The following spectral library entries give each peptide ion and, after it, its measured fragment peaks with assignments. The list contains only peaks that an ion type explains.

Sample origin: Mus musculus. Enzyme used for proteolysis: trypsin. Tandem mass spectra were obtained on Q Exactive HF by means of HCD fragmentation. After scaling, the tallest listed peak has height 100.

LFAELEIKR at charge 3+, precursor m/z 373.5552
120.081 <100> imm(F)
175.118 <33> y1
658.421 <24> y5
545.339 <23> y4
787.463 <17> y6
191.117 <16> internal FA-CO
233.164 <16> a2
173.092 <14> internal AE-CO
416.296 <14> y3
201.086 <13> internal AE
219.112 <10> internal FA
858.504 <9> y7
303.213 <8> y2
385.229 <6> y6-H2O 2+
215.138 <5> internal EL-CO
243.133 <5> internal EL
261.157 <4> b2
329.714 <4> y5 2+
429.752 <4> y7 2+
158.092 <3> y1-NH3
348.153 <3> internal FAE
286.184 <3> y2-NH3
769.449 <3> y6-H2O
527.323 <1> y4-H2O
242.185 <1> internal IK
314.171 <1> internal AEL
264.167 <1> y4-H2O 2+
641.388 <1> y5-NH3
399.270 <1> y3-NH3
225.123 <1> internal EL-H2O
Confidence: very strong